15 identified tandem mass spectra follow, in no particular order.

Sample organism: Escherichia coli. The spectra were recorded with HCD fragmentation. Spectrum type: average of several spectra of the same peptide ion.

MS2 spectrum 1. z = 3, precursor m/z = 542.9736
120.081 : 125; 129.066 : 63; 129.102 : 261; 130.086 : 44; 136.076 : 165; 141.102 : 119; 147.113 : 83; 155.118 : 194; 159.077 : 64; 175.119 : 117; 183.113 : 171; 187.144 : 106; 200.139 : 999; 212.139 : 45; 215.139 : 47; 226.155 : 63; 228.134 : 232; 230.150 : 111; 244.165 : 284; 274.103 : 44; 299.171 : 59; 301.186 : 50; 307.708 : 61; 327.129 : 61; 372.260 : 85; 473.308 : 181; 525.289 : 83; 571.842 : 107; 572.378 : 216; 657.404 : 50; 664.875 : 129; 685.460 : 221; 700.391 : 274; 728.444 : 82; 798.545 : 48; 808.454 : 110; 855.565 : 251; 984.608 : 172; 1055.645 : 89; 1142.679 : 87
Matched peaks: y1 147.113; y2 244.165; y3 372.260; y4 473.308; y5 572.378; y6 685.460; y7 798.545; y8 855.565; y9 984.608; y10 1055.645; y11 1142.679; y11(2+) 571.842; y13(2+) 664.875; y14(2+) 700.391; b2 228.134; b3 299.171; y1-H2O 129.102; y1-NH3 130.086; y2-H2O 226.155; a2 200.139; internal AG 129.066; internal SA 159.077; internal TK-H2O 212.139; internal TK 230.150; internal GES 274.103
Call: NIAGESAEGLLVTKPK
Probability: 0.99
PTMs: none; Share of listed intensity explained: 73%; Protein: Leu/Ile/Val-binding protein (livJ, P0AD96); Location: 258-273; Residues whose order the peaks leave open: N1-I2, G4-E5

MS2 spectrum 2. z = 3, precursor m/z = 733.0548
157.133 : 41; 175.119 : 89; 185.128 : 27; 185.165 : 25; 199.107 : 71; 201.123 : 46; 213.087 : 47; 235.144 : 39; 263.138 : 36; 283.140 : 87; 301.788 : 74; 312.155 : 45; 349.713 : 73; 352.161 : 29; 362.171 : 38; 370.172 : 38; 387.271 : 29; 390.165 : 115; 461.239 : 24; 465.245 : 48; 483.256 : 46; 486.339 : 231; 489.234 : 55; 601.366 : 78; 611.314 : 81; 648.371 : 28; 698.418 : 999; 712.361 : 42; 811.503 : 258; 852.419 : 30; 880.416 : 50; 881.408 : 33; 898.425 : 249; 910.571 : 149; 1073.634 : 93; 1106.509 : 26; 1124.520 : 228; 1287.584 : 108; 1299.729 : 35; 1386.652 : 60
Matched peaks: y1 175.119; y3 387.271; y4 486.339; y5 601.366; y6 698.418; y6(2+) 349.713; y7 811.503; y8 910.571; y9 1073.634; y11 1299.729; b3 283.140; b4 370.172; b5 483.256; b6 611.314; b7 712.361; b9 898.425; b11 1124.520; b12 1287.584; b13 1386.652; b4-H2O 352.161; b5-H2O 465.245; b9-H2O 880.416; b11-H2O 1106.509; internal SI 201.123; internal PD 213.087; internal YV-CO 235.144; internal YV 263.138; internal PDV 312.155; internal PEY 390.165; internal PEYV 489.234; b9-H2O 13C 881.408
Call: PGQSIQTGEPEYVIPDVLVR
Probability: 0.99
PTMs: none; Share of listed intensity explained: 91%; Protein: RNA polymerase sigma-54 factor (rpoN, P24255); Location: 260-279; Residues whose order the peaks leave open: P1-Q3, G8-E9, P10-E11, L18-V19

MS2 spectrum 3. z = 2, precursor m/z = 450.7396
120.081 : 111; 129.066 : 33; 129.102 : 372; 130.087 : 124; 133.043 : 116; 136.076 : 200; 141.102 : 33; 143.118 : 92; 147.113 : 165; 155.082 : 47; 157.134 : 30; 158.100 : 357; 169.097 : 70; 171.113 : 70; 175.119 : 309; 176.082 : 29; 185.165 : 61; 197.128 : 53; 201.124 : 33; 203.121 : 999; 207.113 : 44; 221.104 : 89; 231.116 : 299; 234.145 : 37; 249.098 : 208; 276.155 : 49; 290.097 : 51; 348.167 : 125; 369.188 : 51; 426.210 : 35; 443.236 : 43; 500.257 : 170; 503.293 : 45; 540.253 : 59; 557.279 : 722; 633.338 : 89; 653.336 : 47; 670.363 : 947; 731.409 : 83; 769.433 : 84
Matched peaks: y1 175.119; y4 443.236; y5 500.257; y6 557.279; y7 670.363; y8 769.433; b2 231.116; y3-NH3 369.188; y4-NH3 426.210; y6-NH3 540.253; y7-NH3 653.336; a2 203.121; internal LG-CO 143.118; internal GP 155.082; internal LG 171.113
Call: MVLGGGPNR
Probability: 0.99
PTMs: none; Share of listed intensity explained: 60%; Protein: Carbamoyl phosphate synthase large chain (carB, P00968); Location: 563-571; Residues whose order the peaks leave open: G6-N8

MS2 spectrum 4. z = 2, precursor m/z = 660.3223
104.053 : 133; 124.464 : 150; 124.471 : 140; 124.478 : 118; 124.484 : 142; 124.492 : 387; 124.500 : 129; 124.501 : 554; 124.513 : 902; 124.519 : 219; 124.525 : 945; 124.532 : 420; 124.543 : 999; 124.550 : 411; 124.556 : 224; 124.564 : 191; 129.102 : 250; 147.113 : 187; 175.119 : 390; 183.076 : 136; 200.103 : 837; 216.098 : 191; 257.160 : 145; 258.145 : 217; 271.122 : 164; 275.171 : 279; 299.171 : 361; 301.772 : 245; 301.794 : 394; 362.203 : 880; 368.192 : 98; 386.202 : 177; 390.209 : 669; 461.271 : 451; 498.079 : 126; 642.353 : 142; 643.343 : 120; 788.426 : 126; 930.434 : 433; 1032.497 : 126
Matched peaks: y1 175.119; y3 390.209; y7 788.426; y9 1032.497; b8 930.434; y7-NH3(2+) 386.202; b2-NH3 271.122; Imm-M 104.053
Call: MRDEGLIDSQR
Probability: 0.90
PTMs: none; Share of listed intensity explained: 17%; Protein: HTH-type transcriptional regulator YgaV (ygaV, P77295); Location: 62-72; Residues whose order the peaks leave open: M1-R2, D3-E4, G5-D8, S9-Q10

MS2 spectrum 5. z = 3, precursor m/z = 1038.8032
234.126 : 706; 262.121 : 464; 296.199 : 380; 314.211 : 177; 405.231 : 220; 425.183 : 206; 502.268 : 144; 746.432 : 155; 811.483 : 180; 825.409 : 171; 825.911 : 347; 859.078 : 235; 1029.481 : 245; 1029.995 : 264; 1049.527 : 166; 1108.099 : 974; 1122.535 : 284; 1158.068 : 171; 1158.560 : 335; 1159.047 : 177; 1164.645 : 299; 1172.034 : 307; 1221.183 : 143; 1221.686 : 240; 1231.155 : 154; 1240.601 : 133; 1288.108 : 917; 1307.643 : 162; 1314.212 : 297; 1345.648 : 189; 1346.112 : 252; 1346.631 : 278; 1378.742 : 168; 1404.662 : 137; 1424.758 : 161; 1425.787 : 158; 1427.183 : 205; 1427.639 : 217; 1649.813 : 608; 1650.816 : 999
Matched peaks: y3 405.231; y6 746.432; y16(2+) 1029.481; y17(2+) 1122.535; y18(2+) 1158.068; y20(2+) 1288.108; y21(2+) 1345.648; y22(2+) 1427.183; b2 262.121; b3 425.183; y4-H2O 502.268; b21-H2O(2+) 1346.631; a2 234.126; y16(2+) 13C 1029.995; y18(2+) 13C 1158.560; y18(2+) 13C2 1159.047
Call: NFYDPYAWSWQHDNSRWDLLDVMR
Probability: 0.90
PTMs: none; Share of listed intensity explained: 41%; Protein: Exodeoxyribonuclease I (sbcB, P04995); Location: 119-142; Residues whose order the peaks leave open: N1-F2, P5-Y6, S9-D18, L19-D21, V22-R24

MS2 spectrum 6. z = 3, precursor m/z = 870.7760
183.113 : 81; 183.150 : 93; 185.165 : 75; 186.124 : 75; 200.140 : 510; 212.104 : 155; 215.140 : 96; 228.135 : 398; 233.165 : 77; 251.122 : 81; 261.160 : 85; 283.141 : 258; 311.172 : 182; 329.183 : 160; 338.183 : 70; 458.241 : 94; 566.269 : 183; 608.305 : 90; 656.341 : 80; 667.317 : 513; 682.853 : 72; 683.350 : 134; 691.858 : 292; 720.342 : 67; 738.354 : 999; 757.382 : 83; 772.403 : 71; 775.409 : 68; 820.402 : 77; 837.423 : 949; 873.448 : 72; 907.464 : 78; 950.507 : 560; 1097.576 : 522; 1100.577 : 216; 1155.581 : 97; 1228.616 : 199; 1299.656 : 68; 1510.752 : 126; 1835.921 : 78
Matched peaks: y2 338.183; y4 566.269; y5 667.317; y6 738.354; y7 837.423; y8 950.507; y9 1097.576; y10 1228.616; y11 1299.656; y13 1510.752; y16 1835.921; b2 228.135; b3 329.183; b7 775.409; b10 1100.577; b12(2+) 656.341; b13(2+) 691.858; b14(2+) 757.382; y6-H2O 720.342; y7-NH3 820.402; b3-H2O 311.172; b4-H2O 458.241; b13-H2O(2+) 682.853; b13-NH3(2+) 683.350; a2 200.140; internal GK 186.124; internal PN 212.104; internal LT 215.140; internal FL-CO 233.165; internal FL 261.160; internal PNA 283.141; internal PIDPNA 608.305
Call: NLTFNGKPIDPNAMFLVATNNYR
Probability: 0.99
PTMs: none; Share of listed intensity explained: 92%; Protein: 2',3'-cyclic-nucleotide 2'-phosphodiesterase/3'-nucleotidase (cpdB, P08331); Location: 523-545; Residues whose order the peaks leave open: N1-L2, F4-K7, P8-D10, P11-N12, Y22-R23

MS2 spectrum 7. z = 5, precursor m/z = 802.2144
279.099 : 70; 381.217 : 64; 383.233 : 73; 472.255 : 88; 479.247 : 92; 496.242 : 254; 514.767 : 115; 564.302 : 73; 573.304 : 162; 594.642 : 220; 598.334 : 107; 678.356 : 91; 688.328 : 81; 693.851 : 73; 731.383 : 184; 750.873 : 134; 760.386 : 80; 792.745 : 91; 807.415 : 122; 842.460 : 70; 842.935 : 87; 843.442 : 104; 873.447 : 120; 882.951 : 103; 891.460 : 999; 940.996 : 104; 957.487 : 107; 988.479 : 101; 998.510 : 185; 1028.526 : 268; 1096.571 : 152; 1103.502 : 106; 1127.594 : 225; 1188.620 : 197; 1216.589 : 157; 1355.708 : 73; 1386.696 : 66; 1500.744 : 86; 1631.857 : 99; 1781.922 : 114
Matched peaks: y4 472.255; y5 573.304; y6 688.328; y8 873.447; y9 988.479; y10 1103.502; y11 1216.589; y13 1386.696; y13(2+) 693.851; y14 1500.744; y14(2+) 750.873; y15(2+) 807.415; y16(2+) 842.935; y17 1781.922; y17(2+) 891.460; y17(3+) 594.642; y18(2+) 940.996; y19(2+) 998.510; y21(2+) 1096.571; y21(3+) 731.383; y23(2+) 1188.620; y23(3+) 792.745; b6 598.334; b8 842.460; b9 957.487; b9(2+) 479.247; b10 1028.526; b10(2+) 514.767; b11 1127.594; b11(2+) 564.302; b13 1355.708; b13(2+) 678.356; b15 1631.857; y17-NH3(2+) 882.951; internal DY 279.099; internal PSPV 381.217; internal PSPVD 496.242; y16(2+) 13C 843.442
Call: NKGVQAMLDAVIDYLPSPVDVPAINGILDDGKDTPAER
Probability: 0.99
PTMs: none; Share of listed intensity explained: 97%; Protein: Elongation factor G (fusA, P0A6M8); Location: 272-309; Residues whose order the peaks leave open: N1-A6, M7-L8, I12-D13, Y14-L15, P16-S17, P18-V19, G26-I27, G31-K32, P35-R38

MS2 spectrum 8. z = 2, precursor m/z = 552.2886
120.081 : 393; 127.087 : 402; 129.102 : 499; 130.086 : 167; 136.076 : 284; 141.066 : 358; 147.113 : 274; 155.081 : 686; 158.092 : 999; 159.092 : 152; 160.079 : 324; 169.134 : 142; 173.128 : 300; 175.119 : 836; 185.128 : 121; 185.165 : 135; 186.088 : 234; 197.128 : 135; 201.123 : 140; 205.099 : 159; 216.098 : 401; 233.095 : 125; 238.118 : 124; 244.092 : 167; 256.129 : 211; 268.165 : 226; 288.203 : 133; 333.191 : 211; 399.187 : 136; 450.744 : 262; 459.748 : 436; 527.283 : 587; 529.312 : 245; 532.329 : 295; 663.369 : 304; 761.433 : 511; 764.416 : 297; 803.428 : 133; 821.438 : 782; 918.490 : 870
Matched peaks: y1 175.119; y2 288.203; y4 532.329; y5 663.369; y6 764.416; y7 821.438; y8 918.490; y8(2+) 459.748; b2 186.088; y7-H2O 803.428; y8-H2O(2+) 450.744; a2 158.092; internal PG-CO 127.087; internal PG 155.081; internal TM-CO 205.099; internal TM 233.095; internal PGT-H2O 238.118; internal PGT 256.129; a2 13C 159.092
Call: NAPGTMMILR
Probability: 0.99
PTMs: none; Share of listed intensity explained: 56%; Protein: Hydrogenase 2 maturation protease (hybD, P37182); Location: 69-78; Residues whose order the peaks leave open: N1-A2, M7-I8

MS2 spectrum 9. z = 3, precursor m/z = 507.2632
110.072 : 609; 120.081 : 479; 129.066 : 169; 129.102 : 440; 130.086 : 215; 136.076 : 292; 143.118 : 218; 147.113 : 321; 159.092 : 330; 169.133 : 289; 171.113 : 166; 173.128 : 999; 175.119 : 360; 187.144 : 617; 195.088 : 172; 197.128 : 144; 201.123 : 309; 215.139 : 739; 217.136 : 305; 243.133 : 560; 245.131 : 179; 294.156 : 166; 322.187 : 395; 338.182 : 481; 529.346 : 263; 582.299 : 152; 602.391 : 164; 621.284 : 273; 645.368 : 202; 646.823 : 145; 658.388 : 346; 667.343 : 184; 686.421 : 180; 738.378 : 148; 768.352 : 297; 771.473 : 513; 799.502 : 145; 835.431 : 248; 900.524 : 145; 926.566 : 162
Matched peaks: y1 175.119; y2 338.182; y5 667.343; y6 738.378; y7 835.431; Imm-Y 136.076
Call: NENTLLPATLDYR
Probability: 0.90
PTMs: none; Share of listed intensity explained: 14%; Protein: tRNA uridine 5-carboxymethylaminomethyl modification enzyme MnmG (mnmG, P0A6U3); Location: 565-577; Residues whose order the peaks leave open: N1-L6, T9-D11

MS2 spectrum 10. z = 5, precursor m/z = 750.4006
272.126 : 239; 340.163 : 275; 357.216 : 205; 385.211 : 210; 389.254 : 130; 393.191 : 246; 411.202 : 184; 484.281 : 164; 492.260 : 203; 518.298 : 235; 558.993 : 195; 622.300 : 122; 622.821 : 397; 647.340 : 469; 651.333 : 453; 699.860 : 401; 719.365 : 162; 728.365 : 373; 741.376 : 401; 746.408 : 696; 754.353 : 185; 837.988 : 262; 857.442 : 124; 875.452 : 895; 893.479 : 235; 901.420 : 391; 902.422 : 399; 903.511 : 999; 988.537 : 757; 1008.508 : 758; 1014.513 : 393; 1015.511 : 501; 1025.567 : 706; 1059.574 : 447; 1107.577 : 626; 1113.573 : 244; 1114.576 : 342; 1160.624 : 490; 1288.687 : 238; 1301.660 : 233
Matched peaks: y3 389.254; y4 518.298; y5 647.340; y6 746.408; y7 875.452; y8 988.537; y9 1059.574; y10 1160.624; y11 1288.687; b16(2+) 837.988; b16(3+) 558.993; b17(2+) 903.511; b19(2+) 1025.567; y7-H2O 857.442; internal PQN 340.163; internal PQNA 411.202
Call: NKKPVVALESTIISHGMPFPQNAQTAIEVEETIR
Probability: 0.90
PTMs: none; Share of listed intensity explained: 47%; Protein: Pseudouridine-5'-phosphate glycosidase (psuG, P33025); Location: 23-56; Residues whose order the peaks leave open: N1-G16, P18-F19, P20-A23, T32-R34

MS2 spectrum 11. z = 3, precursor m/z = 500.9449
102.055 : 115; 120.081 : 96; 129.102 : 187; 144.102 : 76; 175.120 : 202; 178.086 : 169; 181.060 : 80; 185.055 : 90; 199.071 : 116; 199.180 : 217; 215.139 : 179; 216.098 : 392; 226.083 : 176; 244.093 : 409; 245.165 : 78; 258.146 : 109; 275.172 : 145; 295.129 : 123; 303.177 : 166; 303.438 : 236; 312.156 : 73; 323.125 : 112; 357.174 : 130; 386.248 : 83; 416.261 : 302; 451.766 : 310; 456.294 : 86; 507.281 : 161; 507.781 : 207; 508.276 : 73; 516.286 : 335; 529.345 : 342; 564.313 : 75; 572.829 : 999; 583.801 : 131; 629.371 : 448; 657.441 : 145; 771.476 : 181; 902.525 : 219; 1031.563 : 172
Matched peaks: y1 175.120; y2 303.177; y3 416.261; y4 529.345; y5 657.441; y6 771.476; y6(2+) 386.248; y7 902.525; y7(2+) 451.766; y8 1031.563; y8(2+) 516.286; y9(2+) 572.829; y10(2+) 629.371; b2 244.093; b3 357.174; y8-H2O(2+) 507.281; y9-NH3(2+) 564.313; b2-H2O 226.083; a2 216.098; Imm-E 102.055
Call: NEILEMNKLIQR
Probability: 0.99
PTMs: none; Share of listed intensity explained: 68%; Residues whose order the peaks leave open: N1-E2

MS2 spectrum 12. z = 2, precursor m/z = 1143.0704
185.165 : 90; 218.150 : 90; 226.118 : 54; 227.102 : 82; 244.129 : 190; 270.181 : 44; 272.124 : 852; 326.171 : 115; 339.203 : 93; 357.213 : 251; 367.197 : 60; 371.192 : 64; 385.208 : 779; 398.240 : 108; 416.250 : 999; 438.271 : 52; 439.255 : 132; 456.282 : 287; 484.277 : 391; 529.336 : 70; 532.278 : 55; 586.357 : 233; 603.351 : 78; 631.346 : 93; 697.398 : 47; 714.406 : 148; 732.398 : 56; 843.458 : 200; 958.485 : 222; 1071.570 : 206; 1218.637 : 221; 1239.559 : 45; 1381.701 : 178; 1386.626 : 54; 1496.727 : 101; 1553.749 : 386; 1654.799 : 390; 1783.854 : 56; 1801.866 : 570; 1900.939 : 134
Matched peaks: y2 218.150; y4 416.250; y5 529.336; y6 586.357; y8 843.458; y9 958.485; y10 1071.570; y11 1218.637; y12 1381.701; y13 1496.727; y14 1553.749; y15 1654.799; y16 1801.866; y17 1900.939; b3 272.124; b4 385.208; b5 484.277; b6 631.346; b7 732.398; y4-H2O 398.240; y16-H2O 1783.854; b4-H2O 367.197; a3 244.129; a4 357.213; a5 456.282; a6 603.351; internal GVL 270.181
Call: N[Deamidated]GVLVFTGDYFLDEQGLPTAK
Probability: 0.99
PTMs: deamidation on N1; Share of listed intensity explained: 88%; Protein: Protein YciN (yciN, P0AB61); Location: 40-60; Residues whose order the peaks leave open: N1-V3, E14-Q15, P18-T19, A20-K21

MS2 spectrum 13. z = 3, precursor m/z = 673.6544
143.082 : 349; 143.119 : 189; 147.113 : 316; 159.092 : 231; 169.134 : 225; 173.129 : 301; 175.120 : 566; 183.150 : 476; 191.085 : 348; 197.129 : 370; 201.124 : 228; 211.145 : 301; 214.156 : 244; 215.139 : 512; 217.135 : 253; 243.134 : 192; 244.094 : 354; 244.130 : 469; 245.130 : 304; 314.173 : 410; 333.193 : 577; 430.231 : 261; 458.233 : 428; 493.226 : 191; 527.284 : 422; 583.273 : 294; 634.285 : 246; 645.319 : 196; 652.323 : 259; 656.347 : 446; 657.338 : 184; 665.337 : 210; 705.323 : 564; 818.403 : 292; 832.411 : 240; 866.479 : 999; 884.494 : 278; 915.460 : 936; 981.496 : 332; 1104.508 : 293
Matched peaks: y1 147.113; y2 333.193; y5 634.285; y6 705.323; y7 818.403; y8 915.460; y8(2+) 458.233; b10 1104.508; b9-H2O(2+) 493.226; prec-CH4SO(3+) 652.323; internal PLAADD 583.273; Imm-W 159.092
Call: M[Oxidation]PDGREVTTTPLAADDWK
Probability: 0.90
PTMs: oxidation on M1; Share of listed intensity explained: 32%; Protein: Adenylosuccinate synthetase (purA, P0A7D4); Location: 350-367; Residues whose order the peaks leave open: M1-T10, A14-D16

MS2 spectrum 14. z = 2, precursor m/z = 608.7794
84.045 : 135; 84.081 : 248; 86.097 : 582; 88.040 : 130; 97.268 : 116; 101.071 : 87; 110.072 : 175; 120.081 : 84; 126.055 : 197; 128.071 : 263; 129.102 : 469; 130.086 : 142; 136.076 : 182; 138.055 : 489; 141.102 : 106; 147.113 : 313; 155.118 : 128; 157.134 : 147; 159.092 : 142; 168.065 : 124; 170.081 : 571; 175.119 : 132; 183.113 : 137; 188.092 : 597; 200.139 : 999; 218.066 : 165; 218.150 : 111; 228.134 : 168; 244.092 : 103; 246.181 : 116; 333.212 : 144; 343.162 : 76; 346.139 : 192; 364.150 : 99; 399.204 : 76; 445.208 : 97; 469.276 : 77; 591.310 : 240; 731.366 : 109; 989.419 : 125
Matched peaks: y1 147.113; y9 989.419; b2 228.134; b3 343.162; y1-H2O 129.102; y1-NH3 130.086; a2 200.139; Imm-K-NH3 84.081; Imm-L/I 86.097; Imm-Y 136.076
Call: NIN[Deamidated]MTSYASSK
Probability: 0.90
PTMs: deamidation on N3; Share of listed intensity explained: 38%; Protein: 7alpha-hydroxysteroid dehydrogenase (hdhA, P0AET8); Location: 153-163; Residues whose order the peaks leave open: N1-I2, M4-S10

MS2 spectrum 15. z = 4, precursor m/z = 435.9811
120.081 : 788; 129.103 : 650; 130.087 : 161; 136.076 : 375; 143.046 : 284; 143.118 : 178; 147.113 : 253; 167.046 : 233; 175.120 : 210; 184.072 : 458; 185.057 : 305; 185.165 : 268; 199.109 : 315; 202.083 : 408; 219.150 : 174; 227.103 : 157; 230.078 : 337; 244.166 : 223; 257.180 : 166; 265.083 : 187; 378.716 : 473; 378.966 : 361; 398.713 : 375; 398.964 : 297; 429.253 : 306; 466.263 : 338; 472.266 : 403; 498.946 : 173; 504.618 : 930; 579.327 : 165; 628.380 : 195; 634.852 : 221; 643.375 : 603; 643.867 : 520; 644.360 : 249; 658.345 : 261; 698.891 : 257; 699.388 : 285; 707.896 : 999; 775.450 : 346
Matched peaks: y1 147.113; y2 244.166; y4(2+) 257.180; y5 628.380; y6 775.450; y11(2+) 643.375; y11(3+) 429.253; y12(2+) 707.896; y12(3+) 472.266; y13(3+) 504.618; y13(4+) 378.716; b2 230.078; y1-H2O 129.103; y1-NH3 130.087; y12-H2O(2+) 698.891; y12-NH3(2+) 699.388; a2 202.083; internal PT 199.109; internal PE 227.103; Imm-F 120.081; y13(4+) 13C 378.966; y11(2+) 13C 643.867; y11(2+) 13C2 644.360
Call: NDPEGRPTVFDRLPK
Probability: 0.99
PTMs: none; Share of listed intensity explained: 68%; Protein: Ribosomal large subunit pseudouridine synthase B (rluB, P37765); Location: 83-97; Residues whose order the peaks leave open: N1-D2, G5-V9, R12-L13